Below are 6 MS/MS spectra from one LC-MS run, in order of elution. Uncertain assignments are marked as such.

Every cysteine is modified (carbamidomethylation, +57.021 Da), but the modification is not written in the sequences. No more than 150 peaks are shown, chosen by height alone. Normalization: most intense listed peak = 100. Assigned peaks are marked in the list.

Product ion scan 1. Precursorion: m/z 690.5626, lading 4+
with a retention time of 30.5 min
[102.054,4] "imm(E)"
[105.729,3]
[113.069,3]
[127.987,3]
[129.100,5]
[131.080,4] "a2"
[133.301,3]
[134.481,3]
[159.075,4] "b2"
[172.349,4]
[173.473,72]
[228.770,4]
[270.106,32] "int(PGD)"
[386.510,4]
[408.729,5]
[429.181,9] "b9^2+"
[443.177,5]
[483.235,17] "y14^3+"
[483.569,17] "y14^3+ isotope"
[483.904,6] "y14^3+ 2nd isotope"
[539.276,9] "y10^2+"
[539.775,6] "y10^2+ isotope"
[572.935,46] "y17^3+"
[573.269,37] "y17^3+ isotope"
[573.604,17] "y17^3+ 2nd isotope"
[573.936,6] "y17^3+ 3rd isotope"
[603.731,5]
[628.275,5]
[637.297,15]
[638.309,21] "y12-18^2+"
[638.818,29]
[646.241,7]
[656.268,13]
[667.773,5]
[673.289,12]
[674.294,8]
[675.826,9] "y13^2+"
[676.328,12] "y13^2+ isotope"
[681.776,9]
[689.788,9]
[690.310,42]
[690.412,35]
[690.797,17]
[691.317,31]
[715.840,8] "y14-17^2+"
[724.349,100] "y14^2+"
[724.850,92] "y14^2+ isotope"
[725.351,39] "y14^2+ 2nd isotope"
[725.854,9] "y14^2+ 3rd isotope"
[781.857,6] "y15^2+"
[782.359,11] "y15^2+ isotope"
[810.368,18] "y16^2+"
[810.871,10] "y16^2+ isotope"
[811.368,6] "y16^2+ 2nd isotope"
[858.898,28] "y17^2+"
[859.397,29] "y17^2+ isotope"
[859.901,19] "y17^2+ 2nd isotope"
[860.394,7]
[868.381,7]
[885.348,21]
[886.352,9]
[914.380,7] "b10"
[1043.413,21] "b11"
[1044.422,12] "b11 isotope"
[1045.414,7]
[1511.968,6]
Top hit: GTP(ox)GP(ox)KGDDGEPGDPGTDNNRP(ox)GPPGPR
Certainty: 15%
Could also be: GTP(ox)GP(ox)KGDDGEPGDPGTDNNRPGPP(ox)GPR - 15%
The peaks do not settle the modification site.

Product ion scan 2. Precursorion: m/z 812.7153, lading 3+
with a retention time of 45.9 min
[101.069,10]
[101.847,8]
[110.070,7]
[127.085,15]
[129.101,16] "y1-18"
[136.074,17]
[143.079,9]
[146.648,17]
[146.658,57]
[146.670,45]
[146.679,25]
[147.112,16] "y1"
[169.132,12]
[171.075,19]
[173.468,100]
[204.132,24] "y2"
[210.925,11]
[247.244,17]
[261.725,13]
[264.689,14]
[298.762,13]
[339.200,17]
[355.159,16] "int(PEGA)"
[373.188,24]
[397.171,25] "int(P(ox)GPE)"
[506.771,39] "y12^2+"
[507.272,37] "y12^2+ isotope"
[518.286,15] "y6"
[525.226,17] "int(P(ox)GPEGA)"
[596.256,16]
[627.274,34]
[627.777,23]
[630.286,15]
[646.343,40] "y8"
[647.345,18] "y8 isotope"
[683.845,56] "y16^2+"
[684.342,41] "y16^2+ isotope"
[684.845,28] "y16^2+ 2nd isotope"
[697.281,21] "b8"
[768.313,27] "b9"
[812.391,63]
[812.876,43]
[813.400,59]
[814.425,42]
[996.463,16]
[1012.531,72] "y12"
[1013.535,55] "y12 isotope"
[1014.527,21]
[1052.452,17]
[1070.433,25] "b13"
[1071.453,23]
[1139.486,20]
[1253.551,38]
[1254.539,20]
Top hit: GDP(ox)GPEGAAGSTGPP(ox)GSP(ox)GPVGASGGIGK
Certainty: 30%

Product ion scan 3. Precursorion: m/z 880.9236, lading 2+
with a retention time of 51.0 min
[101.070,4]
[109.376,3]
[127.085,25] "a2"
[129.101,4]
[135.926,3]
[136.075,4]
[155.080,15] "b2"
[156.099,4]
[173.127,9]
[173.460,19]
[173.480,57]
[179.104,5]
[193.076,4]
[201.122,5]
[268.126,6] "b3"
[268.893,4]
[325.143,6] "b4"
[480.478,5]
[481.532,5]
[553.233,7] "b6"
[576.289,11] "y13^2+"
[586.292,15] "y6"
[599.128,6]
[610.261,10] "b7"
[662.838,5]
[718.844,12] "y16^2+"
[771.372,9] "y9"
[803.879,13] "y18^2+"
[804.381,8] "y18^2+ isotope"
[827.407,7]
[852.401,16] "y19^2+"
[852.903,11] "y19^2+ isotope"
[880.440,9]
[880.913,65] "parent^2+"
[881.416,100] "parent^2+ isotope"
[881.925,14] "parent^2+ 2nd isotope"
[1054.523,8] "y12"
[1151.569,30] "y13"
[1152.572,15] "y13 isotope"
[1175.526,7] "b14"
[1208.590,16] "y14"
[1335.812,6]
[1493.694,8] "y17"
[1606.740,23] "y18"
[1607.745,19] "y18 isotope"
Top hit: GPP(ox)GPMGPP(ox)GLGGAPGEAGR
Certainty: 40%

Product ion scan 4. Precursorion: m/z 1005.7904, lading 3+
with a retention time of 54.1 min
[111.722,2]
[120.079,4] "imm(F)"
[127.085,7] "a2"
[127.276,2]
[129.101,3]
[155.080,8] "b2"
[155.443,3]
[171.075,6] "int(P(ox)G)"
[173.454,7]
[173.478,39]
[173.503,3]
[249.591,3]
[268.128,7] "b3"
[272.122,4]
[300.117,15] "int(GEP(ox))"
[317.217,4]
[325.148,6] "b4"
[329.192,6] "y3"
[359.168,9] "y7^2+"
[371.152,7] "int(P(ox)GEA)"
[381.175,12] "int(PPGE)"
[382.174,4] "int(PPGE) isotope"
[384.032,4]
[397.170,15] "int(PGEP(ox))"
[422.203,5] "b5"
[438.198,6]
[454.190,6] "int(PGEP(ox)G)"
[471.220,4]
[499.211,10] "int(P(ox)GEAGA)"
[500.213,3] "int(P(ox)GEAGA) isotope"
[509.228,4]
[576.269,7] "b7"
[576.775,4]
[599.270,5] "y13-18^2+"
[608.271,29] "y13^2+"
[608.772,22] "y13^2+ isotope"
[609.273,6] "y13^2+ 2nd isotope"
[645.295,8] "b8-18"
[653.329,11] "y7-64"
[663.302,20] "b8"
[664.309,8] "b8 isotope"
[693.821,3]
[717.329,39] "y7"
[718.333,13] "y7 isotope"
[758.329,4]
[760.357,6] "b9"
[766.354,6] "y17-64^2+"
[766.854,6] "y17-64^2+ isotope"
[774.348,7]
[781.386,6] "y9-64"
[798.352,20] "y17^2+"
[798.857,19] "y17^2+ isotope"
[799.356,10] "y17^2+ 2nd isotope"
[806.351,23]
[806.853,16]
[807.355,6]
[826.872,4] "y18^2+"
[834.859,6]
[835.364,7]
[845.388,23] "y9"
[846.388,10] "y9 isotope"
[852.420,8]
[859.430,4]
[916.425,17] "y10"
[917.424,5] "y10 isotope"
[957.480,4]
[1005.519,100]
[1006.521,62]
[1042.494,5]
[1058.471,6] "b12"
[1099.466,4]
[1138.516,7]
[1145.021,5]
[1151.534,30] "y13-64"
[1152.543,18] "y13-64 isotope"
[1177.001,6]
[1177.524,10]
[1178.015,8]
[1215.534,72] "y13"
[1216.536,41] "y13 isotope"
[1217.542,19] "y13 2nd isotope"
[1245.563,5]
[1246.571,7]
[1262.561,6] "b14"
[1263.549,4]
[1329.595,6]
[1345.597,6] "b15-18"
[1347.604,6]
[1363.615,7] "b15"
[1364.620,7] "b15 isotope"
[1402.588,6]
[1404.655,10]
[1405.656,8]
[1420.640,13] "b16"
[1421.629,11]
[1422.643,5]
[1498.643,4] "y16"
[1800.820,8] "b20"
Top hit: GPP(ox)GPPGSPGP(ox)QGFTGPPGEP(ox)GEAGAP(ox)GAM(ox)GPR
Certainty: 70%

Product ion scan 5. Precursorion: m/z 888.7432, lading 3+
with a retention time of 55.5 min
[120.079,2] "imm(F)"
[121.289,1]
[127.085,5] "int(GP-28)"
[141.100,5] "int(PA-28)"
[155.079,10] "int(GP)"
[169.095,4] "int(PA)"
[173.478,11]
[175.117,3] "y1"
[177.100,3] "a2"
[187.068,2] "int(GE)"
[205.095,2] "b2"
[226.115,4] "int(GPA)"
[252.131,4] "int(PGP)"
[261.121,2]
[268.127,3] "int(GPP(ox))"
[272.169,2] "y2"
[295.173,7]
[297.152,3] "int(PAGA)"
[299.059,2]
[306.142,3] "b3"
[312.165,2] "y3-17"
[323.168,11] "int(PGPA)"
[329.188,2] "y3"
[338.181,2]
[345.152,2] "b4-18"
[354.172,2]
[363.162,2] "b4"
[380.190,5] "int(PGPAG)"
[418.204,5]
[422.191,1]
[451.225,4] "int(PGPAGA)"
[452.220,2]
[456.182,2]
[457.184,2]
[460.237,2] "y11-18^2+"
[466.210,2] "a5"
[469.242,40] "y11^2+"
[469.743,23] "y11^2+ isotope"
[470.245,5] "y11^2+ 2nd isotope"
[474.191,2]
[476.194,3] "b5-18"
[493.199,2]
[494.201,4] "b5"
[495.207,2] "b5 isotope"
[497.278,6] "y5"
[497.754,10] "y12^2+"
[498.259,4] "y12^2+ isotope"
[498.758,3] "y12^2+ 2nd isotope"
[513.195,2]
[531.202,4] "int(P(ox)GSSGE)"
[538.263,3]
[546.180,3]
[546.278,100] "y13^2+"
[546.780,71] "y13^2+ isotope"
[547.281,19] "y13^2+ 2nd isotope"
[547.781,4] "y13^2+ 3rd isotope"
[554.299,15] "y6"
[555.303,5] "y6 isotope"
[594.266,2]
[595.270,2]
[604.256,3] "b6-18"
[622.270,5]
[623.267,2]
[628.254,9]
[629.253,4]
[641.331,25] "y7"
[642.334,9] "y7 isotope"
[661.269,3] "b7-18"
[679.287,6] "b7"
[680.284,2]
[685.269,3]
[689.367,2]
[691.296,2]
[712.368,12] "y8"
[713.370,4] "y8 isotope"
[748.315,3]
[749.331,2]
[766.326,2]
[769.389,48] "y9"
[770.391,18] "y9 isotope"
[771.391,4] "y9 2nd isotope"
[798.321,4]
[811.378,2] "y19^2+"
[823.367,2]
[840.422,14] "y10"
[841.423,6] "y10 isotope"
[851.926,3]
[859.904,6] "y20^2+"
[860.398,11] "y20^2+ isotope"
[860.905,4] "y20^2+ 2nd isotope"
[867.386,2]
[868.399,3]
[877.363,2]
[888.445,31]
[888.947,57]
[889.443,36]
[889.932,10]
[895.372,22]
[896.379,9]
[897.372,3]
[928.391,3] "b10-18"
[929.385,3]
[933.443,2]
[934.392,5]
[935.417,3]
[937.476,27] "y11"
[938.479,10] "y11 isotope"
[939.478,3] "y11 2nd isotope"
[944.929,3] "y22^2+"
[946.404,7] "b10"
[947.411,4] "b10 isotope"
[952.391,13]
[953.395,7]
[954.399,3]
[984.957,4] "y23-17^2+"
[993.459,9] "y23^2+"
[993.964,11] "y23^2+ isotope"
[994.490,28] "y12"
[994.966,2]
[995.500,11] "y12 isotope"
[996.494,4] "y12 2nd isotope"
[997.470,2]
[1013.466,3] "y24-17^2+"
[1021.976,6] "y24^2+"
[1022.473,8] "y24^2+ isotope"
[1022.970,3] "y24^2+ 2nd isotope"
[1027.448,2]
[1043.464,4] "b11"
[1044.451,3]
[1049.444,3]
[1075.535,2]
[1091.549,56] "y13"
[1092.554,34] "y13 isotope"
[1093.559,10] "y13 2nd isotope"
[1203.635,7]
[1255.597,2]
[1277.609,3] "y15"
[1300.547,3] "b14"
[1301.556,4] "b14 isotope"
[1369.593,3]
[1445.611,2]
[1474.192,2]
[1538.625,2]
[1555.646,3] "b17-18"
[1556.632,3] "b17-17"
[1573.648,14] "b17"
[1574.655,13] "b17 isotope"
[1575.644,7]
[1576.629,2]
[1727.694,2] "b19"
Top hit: GFTGMQGPP(ox)GPP(ox)GSSGEPGPAGASGPAGPR
Certainty: 70%

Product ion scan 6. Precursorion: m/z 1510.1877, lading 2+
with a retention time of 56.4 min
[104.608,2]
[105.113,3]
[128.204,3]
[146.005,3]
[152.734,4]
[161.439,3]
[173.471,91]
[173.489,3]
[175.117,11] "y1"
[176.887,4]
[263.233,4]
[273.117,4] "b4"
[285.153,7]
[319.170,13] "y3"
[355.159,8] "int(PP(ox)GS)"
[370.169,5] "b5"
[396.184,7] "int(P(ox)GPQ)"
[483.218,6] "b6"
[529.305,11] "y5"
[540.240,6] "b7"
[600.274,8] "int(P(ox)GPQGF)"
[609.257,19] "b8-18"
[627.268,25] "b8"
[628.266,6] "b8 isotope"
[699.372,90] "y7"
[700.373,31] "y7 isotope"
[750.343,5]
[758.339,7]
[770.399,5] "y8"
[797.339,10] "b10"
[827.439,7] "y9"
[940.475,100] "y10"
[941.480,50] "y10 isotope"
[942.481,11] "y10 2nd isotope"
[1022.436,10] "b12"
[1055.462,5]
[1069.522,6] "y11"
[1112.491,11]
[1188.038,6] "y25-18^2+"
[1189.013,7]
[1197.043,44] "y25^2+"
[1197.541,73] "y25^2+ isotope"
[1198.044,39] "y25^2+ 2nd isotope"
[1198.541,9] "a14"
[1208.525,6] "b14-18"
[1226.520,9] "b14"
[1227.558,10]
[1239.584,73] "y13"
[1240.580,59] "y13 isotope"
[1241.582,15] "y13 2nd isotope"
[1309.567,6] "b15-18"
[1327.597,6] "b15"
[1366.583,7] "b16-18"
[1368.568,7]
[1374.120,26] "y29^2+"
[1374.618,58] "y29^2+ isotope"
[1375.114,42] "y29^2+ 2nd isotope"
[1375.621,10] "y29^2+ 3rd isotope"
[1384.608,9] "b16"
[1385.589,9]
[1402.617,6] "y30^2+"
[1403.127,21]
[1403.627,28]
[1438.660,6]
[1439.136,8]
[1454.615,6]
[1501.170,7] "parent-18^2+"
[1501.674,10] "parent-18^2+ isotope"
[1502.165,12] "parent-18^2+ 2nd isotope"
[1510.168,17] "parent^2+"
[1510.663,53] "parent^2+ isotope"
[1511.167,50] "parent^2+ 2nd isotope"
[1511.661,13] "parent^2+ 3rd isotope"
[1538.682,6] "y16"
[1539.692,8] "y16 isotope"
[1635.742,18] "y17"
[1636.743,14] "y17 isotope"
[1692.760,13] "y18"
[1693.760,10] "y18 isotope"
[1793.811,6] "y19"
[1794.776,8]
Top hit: GSAGPP(ox)GSP(ox)GPQGFTGPP(ox)GEP(ox)GEP(ox)GAP(ox)GPLGSR
Certainty: 70%

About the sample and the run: Sample organism: Labeo rohita. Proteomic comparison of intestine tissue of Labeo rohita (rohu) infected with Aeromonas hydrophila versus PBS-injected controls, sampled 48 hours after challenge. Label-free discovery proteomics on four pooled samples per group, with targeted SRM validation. Conditions of this sample: material: intestine tissue; treatment: vehicle (PBS injection); time: 48 hours post infection. enzyme=trypsin. The peptide ions were fragmented by HCD; the mass spectrometer was Orbitrap Fusion.